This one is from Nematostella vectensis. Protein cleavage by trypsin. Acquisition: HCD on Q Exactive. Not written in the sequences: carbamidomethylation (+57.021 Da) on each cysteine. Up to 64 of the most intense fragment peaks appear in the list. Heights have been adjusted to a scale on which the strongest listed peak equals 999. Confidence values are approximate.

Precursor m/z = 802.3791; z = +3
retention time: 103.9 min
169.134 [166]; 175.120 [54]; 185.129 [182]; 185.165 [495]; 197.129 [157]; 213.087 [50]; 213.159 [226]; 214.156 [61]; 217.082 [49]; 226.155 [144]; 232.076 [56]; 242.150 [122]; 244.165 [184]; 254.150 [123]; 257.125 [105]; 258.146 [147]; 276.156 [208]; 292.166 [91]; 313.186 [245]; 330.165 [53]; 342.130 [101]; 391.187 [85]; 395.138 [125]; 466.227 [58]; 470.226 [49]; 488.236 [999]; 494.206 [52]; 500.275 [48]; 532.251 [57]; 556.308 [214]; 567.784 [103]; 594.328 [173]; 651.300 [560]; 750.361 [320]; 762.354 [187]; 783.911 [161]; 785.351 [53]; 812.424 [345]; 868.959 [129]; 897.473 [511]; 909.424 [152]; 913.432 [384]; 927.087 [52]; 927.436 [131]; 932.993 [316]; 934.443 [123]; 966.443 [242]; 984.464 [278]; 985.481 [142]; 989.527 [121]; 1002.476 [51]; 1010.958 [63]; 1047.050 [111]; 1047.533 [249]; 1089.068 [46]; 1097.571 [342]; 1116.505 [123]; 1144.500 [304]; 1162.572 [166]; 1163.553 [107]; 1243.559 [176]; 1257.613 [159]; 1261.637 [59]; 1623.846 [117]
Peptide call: MMKEEIFGPVVCAYVYPDEK - confident, 99%
Modifications: only the fixed ones
Formula: C109H165N23O32S3
Monoisotopic mass: 2404.1153 Da
Matched intensity: 44%
Taxon: Nematostella vectensis
Measured neutral mass: 2404.115 Da
Peak annotations:
* 276.156 = y2
* 488.236 = y4
* 651.300 = y5
* 750.361 = y6
* 913.432 = y7
* 984.464 = y8
* 1144.500 = y9
* 1243.559 = y10
* 391.187 = b3
* 762.354 = b6
* 909.424 = b7
* 966.443 = b8
* 532.251 = b9 2+
* 1162.572 = b10
* 1261.637 = b11
* 258.146 = y2-H2O
* 470.226 = y4-H2O
* 934.443 = y16-H2O 2+
* 254.150 = int. GPV
* 342.130 = int. PDE
* 395.138 = int. CAY
* 494.206 = int. VCAY
* 500.275 = int. KEEI